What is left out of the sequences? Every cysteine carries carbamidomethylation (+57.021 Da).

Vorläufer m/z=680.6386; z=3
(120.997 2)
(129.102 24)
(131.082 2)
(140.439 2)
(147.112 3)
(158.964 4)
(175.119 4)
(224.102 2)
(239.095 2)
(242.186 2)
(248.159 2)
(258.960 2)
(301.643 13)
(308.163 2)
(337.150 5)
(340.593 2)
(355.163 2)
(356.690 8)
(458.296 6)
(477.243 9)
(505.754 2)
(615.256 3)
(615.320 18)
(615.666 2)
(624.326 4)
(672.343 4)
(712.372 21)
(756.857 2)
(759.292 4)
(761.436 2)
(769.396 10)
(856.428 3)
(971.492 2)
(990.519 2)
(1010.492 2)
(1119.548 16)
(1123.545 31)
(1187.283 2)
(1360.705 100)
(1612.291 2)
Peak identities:
- y1, 175.119
- y7, 615.320
- y7++, 308.163
- y8, 712.372
- y8++, 356.690
- y9, 769.396
- y10, 856.428
- y11++, 477.243
- y12, 1010.492
- y12++, 505.754
- y13, 1123.545
- a2, 131.082
- int(P(ox)GPS), 355.163
Match: GTP(ox)GGSGSNGEP(ox)GPSGPP(ox)GAAGAR
Estimated confidence: long shot, 35%
Neutral mass: 2038.894 Da

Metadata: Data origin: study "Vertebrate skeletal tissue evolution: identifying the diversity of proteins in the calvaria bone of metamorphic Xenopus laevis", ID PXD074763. The sample was obtained from Xenopus laevis. The digesting enzyme was trypsin. The mass spectrometer was Q Exactive HF-X. Fragments with a clear isotope pattern were recalculated as singly charged ions.